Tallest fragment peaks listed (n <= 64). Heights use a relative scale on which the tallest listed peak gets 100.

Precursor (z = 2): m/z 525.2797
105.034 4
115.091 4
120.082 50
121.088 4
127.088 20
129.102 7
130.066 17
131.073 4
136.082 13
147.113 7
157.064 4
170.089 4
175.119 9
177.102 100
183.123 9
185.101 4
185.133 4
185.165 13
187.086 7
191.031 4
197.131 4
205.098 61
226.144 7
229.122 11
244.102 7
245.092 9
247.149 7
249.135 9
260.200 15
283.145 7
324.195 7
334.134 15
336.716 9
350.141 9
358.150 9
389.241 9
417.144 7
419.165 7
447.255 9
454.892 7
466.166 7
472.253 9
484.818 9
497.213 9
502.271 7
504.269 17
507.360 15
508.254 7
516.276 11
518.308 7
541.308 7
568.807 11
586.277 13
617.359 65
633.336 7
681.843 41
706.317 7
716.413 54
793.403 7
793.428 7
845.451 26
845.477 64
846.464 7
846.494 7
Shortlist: {"GFEVLDEIK": "favoured", "GFEVIDEIK": "outside chance"}
Observed mass: 1048.545 Da
Fragment annotation for the first candidate:
- a2, 177.102
- y5, 617.359
- b2, 205.098
- y6, 716.413
- immonium F, 120.082
- y7, 845.451
- y4, 504.269
- y2, 260.200
- b3, 334.134
- p-H2O++, 516.276
- y3, 389.241
- y1-H2O, 129.102
- y1, 147.113
- b2-H2O, 187.086

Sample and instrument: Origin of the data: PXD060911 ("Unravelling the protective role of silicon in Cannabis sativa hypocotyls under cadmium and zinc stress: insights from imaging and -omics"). The sample comes from Cannabis sativa. Experimental condition: material: hypocotyl; treatment: cadmium + silicon. The enzyme used for digestion was trypsin. Acquisition: CID on TripleTOF 6600.